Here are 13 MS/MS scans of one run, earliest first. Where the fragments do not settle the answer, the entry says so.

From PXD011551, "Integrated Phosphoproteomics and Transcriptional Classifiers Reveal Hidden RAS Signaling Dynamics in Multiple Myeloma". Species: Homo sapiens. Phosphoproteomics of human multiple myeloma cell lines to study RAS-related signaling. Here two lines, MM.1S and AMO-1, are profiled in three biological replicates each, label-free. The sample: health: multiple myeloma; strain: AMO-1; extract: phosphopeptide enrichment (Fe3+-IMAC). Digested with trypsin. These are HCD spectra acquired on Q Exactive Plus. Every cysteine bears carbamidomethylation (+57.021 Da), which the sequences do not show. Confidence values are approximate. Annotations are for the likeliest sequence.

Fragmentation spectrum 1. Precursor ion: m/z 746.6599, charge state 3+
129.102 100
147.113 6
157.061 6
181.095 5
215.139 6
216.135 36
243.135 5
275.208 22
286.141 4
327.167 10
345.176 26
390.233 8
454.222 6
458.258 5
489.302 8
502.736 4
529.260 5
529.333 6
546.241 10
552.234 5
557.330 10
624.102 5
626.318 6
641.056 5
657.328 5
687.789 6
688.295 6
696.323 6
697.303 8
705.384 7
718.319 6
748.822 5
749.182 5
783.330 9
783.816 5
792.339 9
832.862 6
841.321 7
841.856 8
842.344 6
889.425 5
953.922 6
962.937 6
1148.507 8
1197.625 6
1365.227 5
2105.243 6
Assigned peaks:
147.113 y1 +K
275.208 y2 +K
390.233 y3 +D
489.302 y4 +V
705.384 y6 +SE
454.222 y8^2 +SD
841.321 y16^2
216.135 b2 +SK
345.176 b3 +E
458.258 b4 +L
557.330 b5 +V
129.102 y1-18
889.425 y8-18
502.736 y9-18^2
546.241 y10-98^2
1148.507 y11-98
748.822 y15-98^2
792.339 y16-98^2
962.937 y19-98^2
327.167 b3-18
718.319 b15-98^2
529.333 a5
215.139 int. EL-28
243.135 int. EL
Match: SKELVSSSSSGS[Phospho]DSDSEVDKK
ID confidence: low, 45%
Other candidates: SKELVSSSSSGSDS[Phospho]DSEVDKK - very low, 30%; SKELVSSSSS[Phospho]GSDSDSEVDKK - very low, 5%; SKELVSS[Phospho]SSSGSDSDSEVDKK - very low, 5%

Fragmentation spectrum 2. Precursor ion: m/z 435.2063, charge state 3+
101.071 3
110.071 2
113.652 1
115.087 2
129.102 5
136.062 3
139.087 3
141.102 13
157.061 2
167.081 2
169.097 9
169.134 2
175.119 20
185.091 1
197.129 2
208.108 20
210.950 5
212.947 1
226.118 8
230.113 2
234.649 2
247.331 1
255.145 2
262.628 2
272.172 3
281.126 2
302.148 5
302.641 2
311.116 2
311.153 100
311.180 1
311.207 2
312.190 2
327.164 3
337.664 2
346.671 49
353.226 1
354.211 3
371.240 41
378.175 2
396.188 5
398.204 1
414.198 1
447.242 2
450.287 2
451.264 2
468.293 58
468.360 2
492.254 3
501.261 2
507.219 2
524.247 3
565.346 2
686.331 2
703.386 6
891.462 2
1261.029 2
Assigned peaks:
175.119 y1 +R
371.240 y3 +PV
468.293 y4 +P
234.649 y4^2
565.346 y5 +P
169.097 b2 +AP
398.204 b4 +QT
354.211 y3-17
451.264 y4-17
141.102 a2
327.164 int. PQT
414.198 int. PQTS
101.071 Q immonium
Match: APQTSSS[Phospho]PPPVR
ID confidence: low, 45%
Other candidates: APQTSS[Phospho]SPPPVR - very low, 30%; APQTS[Phospho]SSPPPVR - very low, 25%

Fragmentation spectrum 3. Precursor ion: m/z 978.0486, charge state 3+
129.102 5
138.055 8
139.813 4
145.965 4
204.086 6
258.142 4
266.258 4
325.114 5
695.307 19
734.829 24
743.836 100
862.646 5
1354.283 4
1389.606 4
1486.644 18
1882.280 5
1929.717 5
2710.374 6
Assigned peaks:
1389.606 y13
695.307 y13^2
1486.644 y14 +P
743.836 y14^2
129.102 y1-18
258.142 y2-17
734.829 y14-18^2
Match: GSSEQAES[Phospho]DNM[Oxidation]DVPPEDDSKEGAGEQK
ID confidence: very low, 20%
Other candidates: GSS[Phospho]EQAESDNM[Oxidation]DVPPEDDSKEGAGEQK - very low, 20%; GS[Phospho]SEQAESDNM[Oxidation]DVPPEDDSKEGAGEQK - very low, 20%

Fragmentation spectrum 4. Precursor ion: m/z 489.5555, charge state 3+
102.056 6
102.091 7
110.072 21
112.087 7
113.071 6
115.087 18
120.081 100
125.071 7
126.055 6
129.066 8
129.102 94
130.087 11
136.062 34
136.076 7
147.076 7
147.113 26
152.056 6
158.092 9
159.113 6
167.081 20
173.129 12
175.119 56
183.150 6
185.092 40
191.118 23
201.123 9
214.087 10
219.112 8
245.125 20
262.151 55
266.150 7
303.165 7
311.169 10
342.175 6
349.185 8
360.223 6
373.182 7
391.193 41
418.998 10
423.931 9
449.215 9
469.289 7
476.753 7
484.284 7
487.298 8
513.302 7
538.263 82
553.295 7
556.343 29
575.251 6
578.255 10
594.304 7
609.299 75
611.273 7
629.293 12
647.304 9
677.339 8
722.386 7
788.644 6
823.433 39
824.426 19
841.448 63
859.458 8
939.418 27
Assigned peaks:
175.119 y1 +R
262.151 y2 +S
391.193 y3 +E
538.263 y4 +F
609.299 y5 +A
722.386 y6 +L
303.165 b3 +SSK
158.092 y1-17
245.125 y2-17
373.182 y3-18
647.304 b7-98
147.076 a2
102.056 E immonium
112.087 R-17 immonium
120.081 F immonium
Match: SSKS[Phospho]STSLAFESR
ID confidence: very low, 25%
Other candidates: SSKSS[Phospho]TSLAFESR - very low, 25%; SSKSSTS[Phospho]LAFESR - very low, 20%; SSKSST[Phospho]SLAFESR - very low, 20%

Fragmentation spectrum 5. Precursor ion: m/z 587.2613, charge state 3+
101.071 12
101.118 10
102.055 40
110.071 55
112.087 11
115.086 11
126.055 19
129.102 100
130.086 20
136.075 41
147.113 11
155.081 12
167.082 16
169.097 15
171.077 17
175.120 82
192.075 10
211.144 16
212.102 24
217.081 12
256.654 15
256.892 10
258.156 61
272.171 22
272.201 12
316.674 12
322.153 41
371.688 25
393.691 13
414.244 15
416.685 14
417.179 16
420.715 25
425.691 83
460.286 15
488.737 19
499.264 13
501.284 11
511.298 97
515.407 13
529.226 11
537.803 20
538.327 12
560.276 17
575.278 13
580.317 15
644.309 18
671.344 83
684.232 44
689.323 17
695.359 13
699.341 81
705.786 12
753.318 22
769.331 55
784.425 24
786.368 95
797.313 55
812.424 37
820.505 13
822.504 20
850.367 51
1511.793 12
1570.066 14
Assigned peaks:
175.120 y1 +R
322.153 y2 +M[Oxidation]
753.318 y6
850.367 y7 +P
425.691 y7^2
684.232 b6
797.313 b7 +I
258.156 y2-64
575.278 y5-64
689.323 y6-64
786.368 y7-64
393.691 y7-64^2
416.685 y7-18^2
417.179 y7-17^2
699.341 b7-98
812.424 b8-98
529.226 int. PNTTD
102.055 E immonium
112.087 R-17 immonium
Match: RSES[Phospho]SGILPNTTDM[Oxidation]R
ID confidence: low, 40%
Other candidates: RS[Phospho]ESSGILPNTTDM[Oxidation]R - very low, 35%; RSESS[Phospho]GILPNTTDM[Oxidation]R - very low, 15%

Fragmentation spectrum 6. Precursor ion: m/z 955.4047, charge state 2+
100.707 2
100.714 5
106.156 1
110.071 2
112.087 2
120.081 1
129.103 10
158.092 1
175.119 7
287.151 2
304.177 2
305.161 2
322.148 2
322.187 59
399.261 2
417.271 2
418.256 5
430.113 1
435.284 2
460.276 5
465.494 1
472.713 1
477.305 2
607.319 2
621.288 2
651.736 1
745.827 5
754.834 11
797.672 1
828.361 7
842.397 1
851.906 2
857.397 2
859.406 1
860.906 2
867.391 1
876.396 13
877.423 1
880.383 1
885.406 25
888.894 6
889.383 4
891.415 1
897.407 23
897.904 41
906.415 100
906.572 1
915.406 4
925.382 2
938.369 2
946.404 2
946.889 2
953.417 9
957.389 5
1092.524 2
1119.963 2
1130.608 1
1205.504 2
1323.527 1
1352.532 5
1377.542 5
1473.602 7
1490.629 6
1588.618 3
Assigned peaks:
175.119 y1 +R
322.187 y2 +F
607.319 y5 +LGD
953.417 y8 +CGE
304.177 b2 +FR
460.276 b3 +R
957.389 b7
1473.602 b12
1588.618 b13 +D
158.092 y1-17
305.161 y2-17
1352.532 y12-98
754.834 y13-98^2
287.151 b2-17
859.406 b7-98
1205.504 b10-98
1490.629 b13-98
745.827 b13-98^2
906.415 precursor-98^2
946.404 precursor-18^2
946.889 precursor-17^2
112.087 R-17 immonium
120.081 F immonium
Match: FRRS[Phospho]QSDCGELGDFR
ID confidence: low, 50%
Other candidates: FRRSQS[Phospho]DCGELGDFR - low, 50%

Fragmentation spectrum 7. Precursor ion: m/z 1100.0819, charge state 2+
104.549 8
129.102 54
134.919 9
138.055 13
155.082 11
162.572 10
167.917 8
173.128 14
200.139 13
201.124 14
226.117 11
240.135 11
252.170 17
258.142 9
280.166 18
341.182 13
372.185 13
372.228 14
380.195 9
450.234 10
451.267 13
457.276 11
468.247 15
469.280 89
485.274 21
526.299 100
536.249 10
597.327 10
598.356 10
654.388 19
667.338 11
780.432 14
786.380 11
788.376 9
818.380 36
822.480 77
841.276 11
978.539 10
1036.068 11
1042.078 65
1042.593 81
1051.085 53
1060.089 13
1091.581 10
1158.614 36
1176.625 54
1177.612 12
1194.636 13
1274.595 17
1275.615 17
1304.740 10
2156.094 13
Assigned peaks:
372.228 y3 +PQK
469.280 y4 +P
526.299 y5 +G
654.388 y6 +K
822.480 y8 +PA
1274.595 y12
201.124 b2 +SL
258.142 b3 +G
372.185 b4 +N
485.274 b5 +I
598.356 b6 +L
129.102 y1-18
451.267 y4-18
978.539 y10-98
1176.625 y12-98
1304.740 y13-98
240.135 b3-18
468.247 b5-17
780.432 b8-17
597.327 b12-17^2
173.128 a2
457.276 a5
1051.085 precursor-98^2
1091.581 precursor-17^2
155.082 int. GP
200.139 int. AK
226.117 int. PQ
380.195 int. GPPQ
Match: SLGNILQAKPTSS[Phospho]PAKGPPQK
ID confidence: high, 85%
Other candidates: SLGNILQAKPTS[Phospho]SPAKGPPQK - very low, 10%
Modifications: phosphorylation on S13
Theoretical neutral mass: 2198.1460 Da
Explained intensity: 61%
Order not fixed by the main ion series: S1-L2, Q7-K9, P10-S13, P14-A15, P19-K21

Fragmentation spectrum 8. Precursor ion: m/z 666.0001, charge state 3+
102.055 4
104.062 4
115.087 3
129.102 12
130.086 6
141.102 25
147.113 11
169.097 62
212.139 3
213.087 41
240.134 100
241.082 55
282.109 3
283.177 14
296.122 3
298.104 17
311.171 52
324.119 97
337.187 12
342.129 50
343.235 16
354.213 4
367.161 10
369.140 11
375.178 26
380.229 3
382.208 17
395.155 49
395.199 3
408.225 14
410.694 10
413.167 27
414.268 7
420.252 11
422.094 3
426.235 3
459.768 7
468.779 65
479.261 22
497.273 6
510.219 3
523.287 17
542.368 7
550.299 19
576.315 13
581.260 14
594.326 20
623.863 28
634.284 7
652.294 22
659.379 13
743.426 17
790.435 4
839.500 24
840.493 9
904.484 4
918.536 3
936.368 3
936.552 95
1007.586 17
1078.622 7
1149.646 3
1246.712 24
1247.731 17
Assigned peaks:
147.113 y1 +K
343.235 y3 +PV
414.268 y4 +A
542.368 y5 +K
839.500 y8 +PAE
420.252 y8^2
936.552 y9 +P
468.779 y9^2
1007.586 y10 +A
1078.622 y11 +A
1149.646 y12 +A
1246.712 y13 +P
623.863 y13^2
659.379 y14^2 +A
743.426 y16^2 +PA
129.102 y1-18
130.086 y1-17
918.536 y9-18
459.768 y9-18^2
241.082 b2-98
342.129 b3-98
422.094 b3-18
413.167 b4-98
510.219 b5-98
581.260 b6-98
652.294 b7-98
141.102 int. AP-28
169.097 int. AP
240.134 int. APA
311.171 int. APAA
337.187 int. PAAP
408.225 int. PAAPA
426.235 int. PAEK
479.261 int. PAAPAA
497.273 int. PAEKA
523.287 int. PPAEK
594.326 int. PPAEKA
102.055 E immonium
Match: [Acetyl]-S[Phospho]ETAPAAPAAAPPAEKAPVK
ID confidence: high, 95%
Other candidates: [Acetyl]-SET[Phospho]APAAPAAAPPAEKAPVK - very low, 5%
Modifications: acetylation on the N-terminus and phosphorylation on S1
Theoretical neutral mass: 1994.9714 Da
Explained intensity: 69%
Order not fixed by the main ion series: S1-A4, P5-A6, P13-E15, P18-V19

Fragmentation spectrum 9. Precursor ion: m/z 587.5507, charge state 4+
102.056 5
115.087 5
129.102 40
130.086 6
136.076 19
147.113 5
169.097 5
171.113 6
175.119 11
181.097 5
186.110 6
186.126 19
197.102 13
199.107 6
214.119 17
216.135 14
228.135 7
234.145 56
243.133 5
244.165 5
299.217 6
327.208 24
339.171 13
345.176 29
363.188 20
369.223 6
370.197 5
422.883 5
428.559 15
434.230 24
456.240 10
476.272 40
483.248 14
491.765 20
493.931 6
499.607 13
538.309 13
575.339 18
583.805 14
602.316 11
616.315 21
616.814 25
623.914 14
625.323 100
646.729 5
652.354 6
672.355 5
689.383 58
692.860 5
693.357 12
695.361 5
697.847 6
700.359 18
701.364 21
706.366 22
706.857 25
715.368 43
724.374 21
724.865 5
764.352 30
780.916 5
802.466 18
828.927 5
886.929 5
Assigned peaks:
147.113 y1 +K
234.145 y2 +S
363.188 y3 +E
476.272 y4 +L
575.339 y5 +V
689.383 y6 +N
802.466 y7 +I
538.309 b5
652.354 b6 +N
370.197 b7^2 +S
491.765 b9^2 +SR
583.805 b11^2 +PS
886.929 b16^2
129.102 y1-18
130.086 y1-17
216.135 y2-18
345.176 y3-18
672.355 y6-17
197.102 b2-17
483.248 b9-17^2
625.323 b12-98^2
724.374 b14-98^2
764.352 b14-18^2
780.916 b15-98^2
299.217 a3
171.113 int. PT-28
181.097 int. PT-18
199.107 int. PT
214.119 int. NV
228.135 int. IN
243.133 int. LE
102.056 E immonium
Match: GRLPNNSSRPST[Phospho]PTINVLESK
ID confidence: high, 95%
Modifications: phosphorylation on T12
Theoretical neutral mass: 2346.1693 Da
Explained intensity: 59%
Order not fixed by the main ion series: G1-N5, S8-R9, P10-S11, T12-T14

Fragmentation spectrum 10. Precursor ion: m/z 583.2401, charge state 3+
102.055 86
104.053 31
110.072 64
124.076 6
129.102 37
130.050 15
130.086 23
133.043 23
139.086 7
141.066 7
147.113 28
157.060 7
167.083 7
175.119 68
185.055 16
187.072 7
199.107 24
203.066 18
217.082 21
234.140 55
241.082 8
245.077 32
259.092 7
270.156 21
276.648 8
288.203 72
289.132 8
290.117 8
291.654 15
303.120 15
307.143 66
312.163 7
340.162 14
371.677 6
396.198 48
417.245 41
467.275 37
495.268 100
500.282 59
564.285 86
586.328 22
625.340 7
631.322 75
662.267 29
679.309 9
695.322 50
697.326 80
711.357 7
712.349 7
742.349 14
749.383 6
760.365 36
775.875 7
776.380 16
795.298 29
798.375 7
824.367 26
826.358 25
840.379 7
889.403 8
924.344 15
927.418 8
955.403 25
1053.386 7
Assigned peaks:
175.119 y1 +R
288.203 y2 +L
417.245 y3 +E
564.285 y4 +M[Oxidation]
695.322 y5 +M
824.367 y6 +E
270.156 b2 +[Acetyl]-AR
795.298 b7
924.344 b8 +E
1053.386 b9 +E
500.282 y4-64
631.322 y5-64
760.365 y6-64
889.403 y7-64
396.198 b4-98
495.268 b5-98
662.267 b6-18
291.654 b6-98^2
697.326 b7-98
955.403 b9-98
185.055 int. SD-18
203.066 int. SD
217.082 int. DE-28
241.082 int. EE-18
245.077 int. DE
259.092 int. EE
102.055 E immonium
104.053 M immonium
Match: [Acetyl]-ARGS[Phospho]VSDEEMM[Oxidation]ELR
ID confidence: high, 95%
Modifications: acetylation on the N-terminus, phosphorylation on S4 and oxidation on M11
Theoretical neutral mass: 1746.6954 Da
Explained intensity: 64%
Order not fixed by the main ion series: A1-R2, G3-D7

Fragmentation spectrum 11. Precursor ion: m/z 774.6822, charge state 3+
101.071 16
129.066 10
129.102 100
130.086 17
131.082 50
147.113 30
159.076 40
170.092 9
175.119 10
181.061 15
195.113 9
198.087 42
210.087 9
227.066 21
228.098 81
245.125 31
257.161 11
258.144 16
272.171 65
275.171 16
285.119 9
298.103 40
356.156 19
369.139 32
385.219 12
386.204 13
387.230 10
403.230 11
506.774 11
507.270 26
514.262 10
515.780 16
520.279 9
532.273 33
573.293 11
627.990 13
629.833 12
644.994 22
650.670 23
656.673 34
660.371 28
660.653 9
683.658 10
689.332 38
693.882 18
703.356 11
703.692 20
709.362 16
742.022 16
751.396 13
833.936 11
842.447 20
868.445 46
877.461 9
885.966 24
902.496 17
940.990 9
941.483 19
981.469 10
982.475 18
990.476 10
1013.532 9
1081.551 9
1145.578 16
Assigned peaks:
147.113 y1 +K
275.171 y2 +Q
403.230 y3 +Q
532.273 y4 +E
660.371 y5 +K
387.230 y6^2 +L
902.496 y7 +E
515.780 y8^2 +Q
1145.578 y9 +D
573.293 y9^2
629.833 y10^2 +L
693.882 y11^2 +K
751.396 y12^2 +D
159.076 b2 +SA
129.102 y1-18
130.086 y1-17
257.161 y2-18
258.144 y2-17
385.219 y3-18
386.204 y3-17
514.262 y4-18
1013.532 y8-17
506.774 y8-18^2
507.270 y8-17^2
842.447 y14-98^2
885.966 y15-98^2
990.476 y16-17^2
228.098 b3-98
356.156 b4-98
131.082 a2
742.022 precursor-98^3
101.071 Q immonium
Match: SAS[Phospho]QSS[Phospho]LDKLDQELKEQQK
ID confidence: high, 90%
Other candidates: SAS[Phospho]QS[Phospho]SLDKLDQELKEQQK - very low, 5%
Modifications: phosphorylation on S3 and phosphorylation on S6
Theoretical neutral mass: 2321.0189 Da
Explained intensity: 53%
Order not fixed by the main ion series: S1-A2, S3-L7

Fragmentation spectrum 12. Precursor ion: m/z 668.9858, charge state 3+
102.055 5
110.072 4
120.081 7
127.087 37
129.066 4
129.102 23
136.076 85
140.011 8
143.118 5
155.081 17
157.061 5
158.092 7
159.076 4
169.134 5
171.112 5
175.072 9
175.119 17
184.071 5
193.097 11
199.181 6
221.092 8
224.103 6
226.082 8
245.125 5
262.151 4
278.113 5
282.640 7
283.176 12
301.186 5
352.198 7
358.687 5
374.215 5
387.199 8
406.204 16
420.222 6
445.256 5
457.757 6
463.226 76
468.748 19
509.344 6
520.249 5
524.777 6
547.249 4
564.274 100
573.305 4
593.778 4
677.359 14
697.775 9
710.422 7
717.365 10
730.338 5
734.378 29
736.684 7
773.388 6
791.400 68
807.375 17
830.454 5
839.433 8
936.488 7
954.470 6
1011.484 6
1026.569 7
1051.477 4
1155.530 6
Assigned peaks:
175.119 y1 +R
262.151 y2 +S
406.204 y4 +GS
463.226 y5 +G
564.274 y6 +T
282.640 y6^2
677.359 y7 +L
734.378 y8 +G
791.400 y9 +G
954.470 y10 +Y
1011.484 y11 +G
1155.530 y13 +GS
175.072 b2 +SS
1051.477 b11
158.092 y1-17
245.125 y2-17
547.249 y6-17
358.687 y8-18^2
773.388 y9-18
387.199 y9-18^2
157.061 b2-18
127.087 int. PG-28
143.118 int. LG-28
155.081 int. PG
159.076 int. TG
171.112 int. LG
193.097 int. GY-28
221.092 int. GY
278.113 int. GYG
283.176 int. PGK
509.344 int. PGKLL
136.076 Y immonium
Match: SSS[Phospho]PGKLLGSGYGGLTGGSSR
ID confidence: high, 85%
Other candidates: SS[Phospho]SPGKLLGSGYGGLTGGSSR - very low, 5%
Modifications: phosphorylation on S3
Theoretical neutral mass: 2003.9313 Da
Explained intensity: 71%
Order not fixed by the main ion series: S3-L8, G9-S10, G18-S19

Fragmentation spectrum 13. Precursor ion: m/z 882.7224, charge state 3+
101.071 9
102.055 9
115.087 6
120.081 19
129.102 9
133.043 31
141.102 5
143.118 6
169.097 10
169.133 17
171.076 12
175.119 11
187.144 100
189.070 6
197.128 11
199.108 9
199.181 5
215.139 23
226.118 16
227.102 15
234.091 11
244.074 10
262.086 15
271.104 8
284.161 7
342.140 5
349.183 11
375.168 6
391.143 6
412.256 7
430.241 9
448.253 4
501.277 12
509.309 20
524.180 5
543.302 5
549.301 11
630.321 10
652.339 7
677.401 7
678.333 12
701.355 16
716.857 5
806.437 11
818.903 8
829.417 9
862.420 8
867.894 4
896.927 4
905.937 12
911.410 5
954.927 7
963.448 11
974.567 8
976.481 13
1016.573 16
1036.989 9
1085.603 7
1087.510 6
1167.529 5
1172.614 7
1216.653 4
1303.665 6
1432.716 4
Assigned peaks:
175.119 y1 +R
349.183 y3 +SS
448.253 y4 +V
549.301 y5 +T
806.437 y7 +KE
1016.573 y9 +PI
867.894 y15^2
911.410 y16^2 +S
954.927 y17^2 +S
215.139 b2 +TI
375.168 b3 +C
430.241 y4-18
1085.603 y10-98
543.302 y10-98^2
1303.665 y12-98
652.339 y12-98^2
1432.716 y13-98
716.857 y13-98^2
818.903 y15-98^2
862.420 y16-98^2
905.937 y17-98^2
963.448 y18-98^2
1036.989 y19-98^2
1087.510 y20-98^2
1167.529 y21-98^2
197.128 b2-18
187.144 a2
234.091 int. CT-28
244.074 int. CT-18
262.086 int. CT
524.180 int. CTFD
102.055 E immonium
120.081 F immonium
133.043 C(cam) immonium
Match: TICTFDSSGFESMS[Phospho]PIKETVSSR
ID confidence: very high, 99%
Modifications: phosphorylation on S14
Theoretical neutral mass: 2645.1390 Da
Explained intensity: 60%
Order not fixed by the main ion series: T1-I2, T4-D6, G9-S14, P15-I16, K17-E18